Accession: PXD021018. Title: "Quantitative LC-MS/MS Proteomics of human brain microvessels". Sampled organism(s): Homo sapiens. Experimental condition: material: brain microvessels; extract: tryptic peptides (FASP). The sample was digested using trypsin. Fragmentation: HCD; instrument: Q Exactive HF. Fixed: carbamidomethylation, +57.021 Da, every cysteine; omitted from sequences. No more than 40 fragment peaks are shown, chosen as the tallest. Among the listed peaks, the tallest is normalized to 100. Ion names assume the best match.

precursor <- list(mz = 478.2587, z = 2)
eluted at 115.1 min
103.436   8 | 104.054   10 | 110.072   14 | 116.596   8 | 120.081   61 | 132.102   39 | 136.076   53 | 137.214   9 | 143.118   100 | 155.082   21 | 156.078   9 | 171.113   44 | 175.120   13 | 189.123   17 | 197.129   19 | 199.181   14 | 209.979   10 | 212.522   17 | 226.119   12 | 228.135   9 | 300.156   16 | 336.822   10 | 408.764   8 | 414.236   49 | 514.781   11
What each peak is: y1 (132.102), a2 (143.118), internal-PG (155.082), b2 (171.113), y2 (189.123), internal-PGA (226.119), b3 (300.156), y5 (414.236)
Suggested sequence: GLELEPGAGL, 99%
Elemental formula: C42H70N10O15 | Precursor error: +0.7 ppm | Bond coverage: 5 of 9 | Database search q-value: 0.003 | Protein match: Collagen alpha-1(XVIII) chain (COL18A1, P39060) | Cleavage: one end was not made by the enzyme